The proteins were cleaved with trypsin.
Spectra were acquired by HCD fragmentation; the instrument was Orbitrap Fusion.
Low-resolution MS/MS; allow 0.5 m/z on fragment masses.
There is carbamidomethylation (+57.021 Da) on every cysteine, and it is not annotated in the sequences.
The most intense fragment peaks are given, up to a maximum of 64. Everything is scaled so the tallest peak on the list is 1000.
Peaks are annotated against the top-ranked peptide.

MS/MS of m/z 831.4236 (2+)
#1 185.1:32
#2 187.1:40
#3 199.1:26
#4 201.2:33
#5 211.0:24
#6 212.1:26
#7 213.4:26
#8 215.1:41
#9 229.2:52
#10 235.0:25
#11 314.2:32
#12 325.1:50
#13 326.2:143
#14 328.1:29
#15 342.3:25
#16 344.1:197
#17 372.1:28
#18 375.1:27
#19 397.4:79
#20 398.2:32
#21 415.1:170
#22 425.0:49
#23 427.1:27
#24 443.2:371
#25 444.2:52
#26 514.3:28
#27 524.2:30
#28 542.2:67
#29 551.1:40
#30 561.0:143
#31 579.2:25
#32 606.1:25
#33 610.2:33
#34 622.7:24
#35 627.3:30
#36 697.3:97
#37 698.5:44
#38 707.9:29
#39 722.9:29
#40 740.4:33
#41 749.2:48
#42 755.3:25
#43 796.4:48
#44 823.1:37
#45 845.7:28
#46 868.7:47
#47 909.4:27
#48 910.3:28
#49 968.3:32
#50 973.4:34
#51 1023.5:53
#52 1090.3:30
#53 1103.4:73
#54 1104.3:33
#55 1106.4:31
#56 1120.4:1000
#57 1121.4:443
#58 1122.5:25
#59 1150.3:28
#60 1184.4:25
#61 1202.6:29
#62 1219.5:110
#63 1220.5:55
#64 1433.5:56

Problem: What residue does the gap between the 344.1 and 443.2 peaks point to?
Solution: Observed 99.1, residue mass 99.1, matched to valine (V).

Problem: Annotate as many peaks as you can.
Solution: y5 610.2, y6 +S 697.3, y7 +V 796.4, y8 +I 909.4, y9 +N 1023.5, y10 +P 1120.4, y10++ 561.0, y11 +V 1219.5, b2 +EV 229.2, b3 +D 344.1, b4 +V 443.2, b5 +V 542.2, y10-NH3 1103.4, y11-NH3 1202.6, b2-H2O 211.0, b3-H2O 326.2, b4-H2O 425.0, b5-H2O 524.2, a2 201.2, a4 415.1, a5 514.3, b4 13C 444.2, y10-NH3 13C 1104.3, y10 13C 1121.4, y11 13C 1220.5

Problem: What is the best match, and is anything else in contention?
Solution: EVDVVPNIVSYNGEK (99%)

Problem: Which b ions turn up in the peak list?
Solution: b2, b3, b4 and b5.